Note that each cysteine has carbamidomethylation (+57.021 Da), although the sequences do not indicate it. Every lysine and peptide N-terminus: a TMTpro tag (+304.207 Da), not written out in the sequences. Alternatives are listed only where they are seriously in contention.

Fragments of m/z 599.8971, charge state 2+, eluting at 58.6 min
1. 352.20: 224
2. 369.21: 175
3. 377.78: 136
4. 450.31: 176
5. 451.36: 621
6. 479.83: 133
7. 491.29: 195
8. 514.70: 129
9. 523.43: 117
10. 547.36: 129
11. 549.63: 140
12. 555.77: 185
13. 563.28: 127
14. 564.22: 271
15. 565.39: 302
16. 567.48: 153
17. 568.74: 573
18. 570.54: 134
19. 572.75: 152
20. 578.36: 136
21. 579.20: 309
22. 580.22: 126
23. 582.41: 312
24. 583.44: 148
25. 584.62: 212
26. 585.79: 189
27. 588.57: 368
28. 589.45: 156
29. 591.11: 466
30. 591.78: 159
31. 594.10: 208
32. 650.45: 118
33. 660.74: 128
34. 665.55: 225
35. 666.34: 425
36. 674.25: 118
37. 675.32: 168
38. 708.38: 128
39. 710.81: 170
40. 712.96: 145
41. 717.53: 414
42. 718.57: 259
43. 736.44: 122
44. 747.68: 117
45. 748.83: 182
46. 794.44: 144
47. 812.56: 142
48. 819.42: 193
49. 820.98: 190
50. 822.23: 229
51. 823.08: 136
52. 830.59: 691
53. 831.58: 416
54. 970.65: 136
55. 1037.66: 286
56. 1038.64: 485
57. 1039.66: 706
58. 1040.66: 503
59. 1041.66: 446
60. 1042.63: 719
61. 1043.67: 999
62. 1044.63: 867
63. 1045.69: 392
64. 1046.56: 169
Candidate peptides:
1. SVLILPPR 85%
PTMs: only the fixed ones; Molecular formula: C50[13C]7H100N12[15N]2O13; Monoisotopic mass: 1197.7770 Da; Precursor mass error: +2.2 ppm; Share of listed intensity explained: 17%; Backbone bonds with an ion: 3 of 7; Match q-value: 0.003; From protein: Cyclic nucleotide-gated channel beta-1 (CNGB1, Q14028); Species: Homo sapiens
Fragment ions:
1. 352.20: 224 y3-NH3
2. 369.21: 175 y3
3. 377.78: 136 unknown
4. 450.31: 176 unknown
5. 451.36: 621 unknown
6. 479.83: 133 unknown
7. 491.29: 195 b2
8. 514.70: 129 unknown
9. 523.43: 117 unknown
10. 547.36: 129 unknown
11. 549.63: 140 unknown
12. 555.77: 185 unknown
13. 563.28: 127 unknown
14. 564.22: 271 unknown
15. 565.39: 302 unknown
16. 567.48: 153 unknown
17. 568.74: 573 unknown
18. 570.54: 134 unknown
19. 572.75: 152 unknown
20. 578.36: 136 y5-NH3
21. 579.20: 309 unknown
22. 580.22: 126 unknown
23. 582.41: 312 unknown
24. 583.44: 148 unknown
25. 584.62: 212 unknown
26. 585.79: 189 unknown
27. 588.57: 368 unknown
28. 589.45: 156 unknown
29. 591.11: 466 precursor-H2O 2+
30. 591.78: 159 unknown
31. 594.10: 208 unknown
32. 650.45: 118 unknown
33. 660.74: 128 unknown
34. 665.55: 225 unknown
35. 666.34: 425 unknown
36. 674.25: 118 unknown
37. 675.32: 168 unknown
38. 708.38: 128 y6
39. 710.81: 170 unknown
40. 712.96: 145 unknown
41. 717.53: 414 b4
42. 718.57: 259 unknown
43. 736.44: 122 unknown
44. 747.68: 117 unknown
45. 748.83: 182 unknown
46. 794.44: 144 unknown
47. 812.56: 142 b5-H2O
48. 819.42: 193 unknown
49. 820.98: 190 unknown
50. 822.23: 229 unknown
51. 823.08: 136 unknown
52. 830.59: 691 b5
53. 831.58: 416 b5 iso1
54. 970.65: 136 unknown
55. 1037.66: 286 unknown
56. 1038.64: 485 unknown
57. 1039.66: 706 unknown
58. 1040.66: 503 unknown
59. 1041.66: 446 unknown
60. 1042.63: 719 unknown
61. 1043.67: 999 unknown
62. 1044.63: 867 unknown
63. 1045.69: 392 unknown
64. 1046.56: 169 unknown

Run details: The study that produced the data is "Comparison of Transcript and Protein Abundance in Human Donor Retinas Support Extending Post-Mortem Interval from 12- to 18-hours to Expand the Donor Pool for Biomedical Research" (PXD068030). The sample material stems from Homo sapiens. Recorded for this sample: material: retina (macular punch inferior to fovea); mixed in multiplex: post-mortem interval 12 h and 18 h, 7 donors; fraction: high pH fraction 30% acetonitrile. Proteins were cut into peptides with trypsin. The mass spectrometer used was Orbitrap Eclipse, with CID as the fragmentation method. MS2 resolution: low (0.5 m/z tolerance).